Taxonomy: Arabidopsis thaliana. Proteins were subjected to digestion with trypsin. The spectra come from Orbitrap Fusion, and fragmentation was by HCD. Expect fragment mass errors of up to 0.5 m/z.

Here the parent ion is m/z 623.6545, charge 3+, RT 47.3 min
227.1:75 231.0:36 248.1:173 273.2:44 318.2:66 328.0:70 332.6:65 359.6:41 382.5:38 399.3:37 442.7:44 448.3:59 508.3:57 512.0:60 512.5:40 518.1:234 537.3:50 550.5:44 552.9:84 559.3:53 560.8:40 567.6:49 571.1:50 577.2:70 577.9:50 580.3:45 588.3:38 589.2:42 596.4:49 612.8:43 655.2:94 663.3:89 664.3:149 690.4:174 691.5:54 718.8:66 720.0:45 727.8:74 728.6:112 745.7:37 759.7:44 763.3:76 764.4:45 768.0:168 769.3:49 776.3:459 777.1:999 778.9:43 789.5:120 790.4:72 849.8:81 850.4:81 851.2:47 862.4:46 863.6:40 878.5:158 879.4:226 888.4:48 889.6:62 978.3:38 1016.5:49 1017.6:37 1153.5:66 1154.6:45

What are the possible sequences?
LGFPETAHQVVNQAETK (0.99)

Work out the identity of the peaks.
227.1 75 unknown
231.0 36 unknown
248.1 173 y2
273.2 44 unknown
318.2 66 b3
328.0 70 unknown
332.6 65 unknown
359.6 41 unknown
382.5 38 unknown
399.3 37 unknown
442.7 44 unknown
448.3 59 y4
508.3 57 unknown
512.0 60 unknown
512.5 40 unknown
518.1 234 y14+++
537.3 50 unknown
550.5 44 unknown
552.9 84 unknown
559.3 53 unknown
560.8 40 unknown
567.6 49 unknown
571.1 50 unknown
577.2 70 unknown
577.9 50 unknown
580.3 45 unknown
588.3 38 unknown
589.2 42 unknown
596.4 49 unknown
612.8 43 y11++
655.2 94 unknown
663.3 89 y12++
664.3 149 unknown
690.4 174 y6
691.5 54 y6 isotope
718.8 66 unknown
720.0 45 unknown
727.8 74 y13++
728.6 112 unknown
745.7 37 unknown
759.7 44 unknown
763.3 76 unknown
764.4 45 unknown
768.0 168 unknown
769.3 49 unknown
776.3 459 y14++
777.1 999 unknown
778.9 43 unknown
789.5 120 y7
790.4 72 y7 isotope
849.8 81 unknown
850.4 81 y15++
851.2 47 unknown
862.4 46 unknown
863.6 40 unknown
878.5 158 y16++
879.4 226 unknown
888.4 48 y8
889.6 62 unknown
978.3 38 unknown
1016.5 49 y9
1017.6 37 y9 isotope
1153.5 66 y10
1154.6 45 y10 isotope